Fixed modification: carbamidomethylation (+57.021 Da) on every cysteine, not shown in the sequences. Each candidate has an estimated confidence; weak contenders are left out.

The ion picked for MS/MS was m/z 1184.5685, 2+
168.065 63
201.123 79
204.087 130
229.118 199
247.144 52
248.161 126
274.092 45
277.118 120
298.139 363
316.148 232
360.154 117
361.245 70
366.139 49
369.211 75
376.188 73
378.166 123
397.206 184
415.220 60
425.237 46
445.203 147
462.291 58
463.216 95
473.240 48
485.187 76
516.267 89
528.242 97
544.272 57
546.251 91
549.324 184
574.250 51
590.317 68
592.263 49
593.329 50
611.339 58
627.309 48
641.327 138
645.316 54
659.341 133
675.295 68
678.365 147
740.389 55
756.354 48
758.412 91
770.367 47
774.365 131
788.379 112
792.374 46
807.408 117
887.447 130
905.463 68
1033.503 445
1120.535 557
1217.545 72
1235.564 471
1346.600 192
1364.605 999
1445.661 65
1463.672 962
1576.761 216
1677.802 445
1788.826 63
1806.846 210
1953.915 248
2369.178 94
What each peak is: 201.123 is a2 | 229.118 is b2 | 247.144 is int(VF) | 248.161 is y2 | 277.118 is int(FE) | 298.139 is b3-H2O | 316.148 is b3 | 360.154 is int(FET-H2O) | 361.245 is y3 | 376.188 is int(VFE) | 378.166 is int(FET) | 397.206 is b4-H2O | 415.220 is b4 | 462.291 is y4 | 463.216 is int(ESVF) | 485.187 is int(PEEE) | 544.272 is b5-H2O | 549.324 is y5 | 678.365 is y6 | 774.365 is b7-H2O | 792.374 is b7 | 807.408 is y7 | 887.447 is b8-H2O | 905.463 is b8 | 1033.503 is y9 | 1120.535 is y10 | 1217.545 is y11-H2O | 1235.564 is y11 | 1346.600 is y12-H2O | 1364.605 is y12 | 1445.661 is y13-H2O | 1463.672 is y13 | 1576.761 is y14 | 1677.802 is y15 | 1788.826 is y16-H2O | 1806.846 is y16 | 1953.915 is y17
Peptide candidates:
1. VESVFETLVEDSPEEESTLTK (99%)
PTMs: none
Formula: C102H162N22O42
Calculated monoisotopic mass: 2367.1217 Da
Intensity explained: 79%
Bond coverage: 17 of 20
From protein: Hypoxia up-regulated protein 1 (Hyou1, Q9JKR6)
Organism: Mus musculus
Observed mass: 2367.122 Da

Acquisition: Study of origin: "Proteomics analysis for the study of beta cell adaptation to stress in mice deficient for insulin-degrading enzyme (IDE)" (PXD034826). The sample analysed here came from Mus musculus. Experimental condition: strain: NOD; material: pancreatic islets. Enzyme: trypsin. Instrument = timsTOF. Charge deconvolution was applied to those fragments whose charge was readable.